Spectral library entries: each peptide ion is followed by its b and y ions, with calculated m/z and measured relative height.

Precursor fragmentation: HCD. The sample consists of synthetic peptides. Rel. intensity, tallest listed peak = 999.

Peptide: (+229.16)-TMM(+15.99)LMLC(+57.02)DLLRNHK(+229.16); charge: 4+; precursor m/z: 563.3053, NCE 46
257.171;30 [y2 2+]
314.192;30 [y3 2+]
331.218;370 [b1]
376.276;400 [y1]
392.243;20 [y4 2+]
448.785;60 [y5 2+]
462.258;999 [b2]
505.327;300 [y6 2+]
513.335;150 [y2]
562.841;170 [y7 2+]
609.294;170 [b3]
627.378;150 [y3]
642.856;240 [y8 2+]
699.398;180 [y9 2+]
722.378;70 [b4]
853.418;50 [b5]
1284.704;10 [y8]

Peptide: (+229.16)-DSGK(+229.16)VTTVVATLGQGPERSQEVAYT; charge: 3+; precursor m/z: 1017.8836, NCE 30
120.066;26 [y1]
283.129;395 [y2]
345.197;158 [b1]
354.166;53 [y3]
423.758;53 [b4 2+]
453.234;26 [y4]
473.292;105 [b5 2+]
523.816;158 [b6 2+]
574.340;342 [b7 2+]
623.874;815 [b8 2+]
673.408;999 [b9 2+]
708.927;894 [b10 2+]
759.451;763 [b11 2+]
815.993;316 [b12 2+]
844.503;316 [b13 2+]
908.533;342 [b14 2+]
937.043;210 [b15 2+]
945.577;26 [b5]
953.469;53 [y8]
1050.091;53 [b17 2+]
1128.142;105 [b18 2+]
1171.658;53 [b19 2+]
1179.564;105 [y10]
1235.687;105 [b20 2+]
1236.585;237 [y11]
1246.741;26 [b8]
1300.208;289 [b21 2+]
1345.809;53 [b9]
1349.742;237 [b22 2+]
1354.227;53 [y24 2+]
1364.644;53 [y12]
1385.261;421 [b23 2+]
1416.846;53 [b10]
1421.666;316 [y13]
1534.750;79 [y14]
1635.797;53 [y15]
1706.834;79 [y16]
1805.903;26 [y17]

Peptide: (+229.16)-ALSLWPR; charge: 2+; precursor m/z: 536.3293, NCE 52
175.119;420 [y1]
272.172;380 [y2]
301.207;689 [b1]
414.291;659 [b2]
458.251;50 [y3]
501.323;999 [b3]
571.335;30 [y4]
614.407;80 [b4]
658.367;20 [y5]
771.451;10 [y6]

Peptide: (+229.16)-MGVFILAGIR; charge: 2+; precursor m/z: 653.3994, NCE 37
175.119;819 [y1]
288.203;60 [y2]
345.224;80 [y3]
361.211;390 [b1]
416.262;120 [y4]
418.232;300 [b2]
517.301;470 [b3]
529.346;120 [y5]
642.430;130 [y6]
664.369;879 [b4]
777.453;999 [b5]
789.498;380 [y7]
888.567;120 [y8]
890.537;470 [b6]
945.588;779 [y9]
961.574;310 [b7]
1018.596;529 [b8]

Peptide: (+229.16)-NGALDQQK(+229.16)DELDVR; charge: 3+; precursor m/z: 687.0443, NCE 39
175.119;180 [y1]
274.187;999 [y2]
344.213;60 [b1]
401.235;30 [b2]
472.272;70 [b3]
502.298;10 [y4]
585.356;30 [b4]
631.341;40 [y5]
657.383;10 [b8 2+]
680.375;30 [y9 2+]
700.383;100 [b5]
714.896;50 [b9 2+]
779.417;20 [b10 2+]
828.441;10 [b6]
893.473;100 [b12 2+]
943.007;10 [b13 2+]

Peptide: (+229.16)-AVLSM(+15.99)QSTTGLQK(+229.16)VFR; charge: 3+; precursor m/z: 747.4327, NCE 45
175.119;390 [y1]
301.207;829 [b1]
322.187;100 [y2]
389.760;10 [y4 2+]
400.276;999 [b2]
421.256;70 [y3]
453.790;30 [y5 2+]
510.332;20 [y6 2+]
513.360;629 [b3]
538.843;130 [y7 2+]
589.366;100 [y8 2+]
600.392;509 [b4]
639.890;80 [y9 2+]
747.427;80 [b5]
778.514;40 [y4]
906.572;80 [y5]
1019.656;50 [y6]
1076.678;180 [y7]
1177.725;140 [y8]
1278.773;100 [y9]
1365.805;130 [y10]
1493.864;30 [y11]

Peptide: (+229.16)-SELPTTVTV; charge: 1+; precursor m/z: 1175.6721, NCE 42
219.134;30 [y2]
317.202;330 [b1]
446.245;999 [b2]
559.329;240 [b3]
656.382;50 [b4]
757.429;40 [b5]
858.477;10 [b6]

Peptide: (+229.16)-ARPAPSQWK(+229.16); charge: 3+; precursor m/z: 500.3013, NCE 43
229.158;125 [b2 2+]
277.684;50 [b3 2+]
301.207;175 [b1]
313.203;125 [b4 2+]
361.729;75 [b5 2+]
376.276;999 [y1]
405.245;175 [b6 2+]
437.753;50 [y5 2+]
457.308;162 [b2]
469.274;225 [b7 2+]
521.798;25 [y7 2+]
554.361;37 [b3]
562.355;787 [y2]
625.398;62 [b4]
690.414;175 [y3]
777.446;262 [y4]
809.483;125 [b6]
874.498;225 [y5]
937.542;150 [b7]
945.536;37 [y6]
1042.588;100 [y7]
1123.621;25 [b8]

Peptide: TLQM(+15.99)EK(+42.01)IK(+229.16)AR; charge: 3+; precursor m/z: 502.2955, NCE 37
175.119;529 [y1]
215.139;310 [b2]
246.156;120 [y2]
302.211;240 [y3 2+]
343.198;50 [b3]
358.753;370 [y4 2+]
443.805;480 [y5 2+]
508.327;799 [y6 2+]
581.844;599 [y7 2+]
603.414;70 [y3]
630.365;40 [b8 2+]
645.874;999 [y8 2+]
702.416;100 [y9 2+]
716.498;30 [y4]
1015.646;30 [y6]

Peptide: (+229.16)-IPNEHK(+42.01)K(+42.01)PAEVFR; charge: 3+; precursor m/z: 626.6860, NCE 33
175.119;140 [y1]
322.187;30 [y2]
343.254;260 [b1]
359.698;50 [y6 2+]
410.729;220 [b5 2+]
421.256;110 [y3]
444.751;40 [y7 2+]
495.782;420 [b6 2+]
529.803;70 [y8 2+]
550.298;40 [y4]
554.350;80 [b3]
580.835;549 [b7 2+]
598.333;130 [y9 2+]
621.336;150 [y5]
629.361;10 [b8 2+]
664.880;40 [b9 2+]
683.393;320 [b4]
718.388;999 [y6]
729.401;70 [b10 2+]
768.402;140 [y12 2+]
778.935;30 [b11 2+]
820.451;120 [b5]
888.494;280 [y7]
990.557;40 [b6]
1058.599;160 [y8]
1160.662;20 [b7]
1195.658;10 [y9]

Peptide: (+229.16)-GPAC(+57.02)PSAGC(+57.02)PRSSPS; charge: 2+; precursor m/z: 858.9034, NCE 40
203.103;549 [y2]
287.192;809 [b1]
290.135;120 [y3]
384.244;100 [b2]
455.282;480 [b3]
551.751;40 [y11 2+]
615.312;999 [b4]
630.321;360 [y6]
670.824;220 [b11 2+]
714.340;60 [b12 2+]
757.856;90 [b13 2+]
790.351;70 [y7]
799.397;230 [b6]
847.373;200 [y8]
870.434;240 [b7]
918.410;130 [y9]
927.456;310 [b8]
1005.442;100 [y10]
1087.486;410 [b9]
1102.495;889 [y11]
1262.525;160 [y12]
1333.562;80 [y13]
1430.615;160 [y14]

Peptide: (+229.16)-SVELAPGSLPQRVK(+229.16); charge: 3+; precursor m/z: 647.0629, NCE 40
316.226;28 [y3 2+]
317.202;361 [b1]
376.276;333 [y1]
416.271;208 [b2]
428.782;153 [y5 2+]
475.344;222 [y2]
485.324;55 [y6 2+]
528.840;28 [y7 2+]
545.313;791 [b3]
557.351;14 [y8 2+]
605.877;555 [y9 2+]
631.445;28 [y3]
658.397;736 [b4]
697.938;153 [y11 2+]
729.434;999 [b5]
732.922;83 [b12 2+]
759.504;14 [y4]
762.459;125 [y12 2+]
782.456;28 [b13 2+]
811.993;97 [y13 2+]
826.487;14 [b6]
856.557;291 [y5]
883.509;139 [b7]
970.541;194 [b8]
1083.625;69 [b9]
1113.694;97 [y8]
1210.747;860 [y9]
1281.784;250 [y10]
1394.868;83 [y11]
1523.911;55 [y12]

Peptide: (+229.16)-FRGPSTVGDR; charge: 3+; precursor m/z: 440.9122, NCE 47
175.119;999 [y1]
267.173;150 [b2 2+]
290.146;40 [y2]
295.684;30 [b3 2+]
344.211;20 [b4 2+]
347.167;270 [y3]
377.239;220 [b1]
387.727;50 [b5 2+]
438.250;50 [b6 2+]
446.236;180 [y4]
472.749;10 [y9 2+]
487.785;10 [b7 2+]
533.340;10 [b2]
547.283;110 [y5]
573.809;20 [b9 2+]
634.315;120 [y6]
731.368;50 [y7]
774.446;10 [b5]
788.390;90 [y8]
875.494;10 [b6]

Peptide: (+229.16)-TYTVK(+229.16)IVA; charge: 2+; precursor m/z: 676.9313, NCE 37
331.218;290 [b1]
494.281;220 [b2]
526.331;999 [b5 2+]
582.873;839 [b6 2+]
595.329;300 [b3]
632.407;629 [b7 2+]
659.465;260 [y4]
694.397;260 [b4]
758.534;100 [y5]
859.581;90 [y6]
1022.645;170 [y7]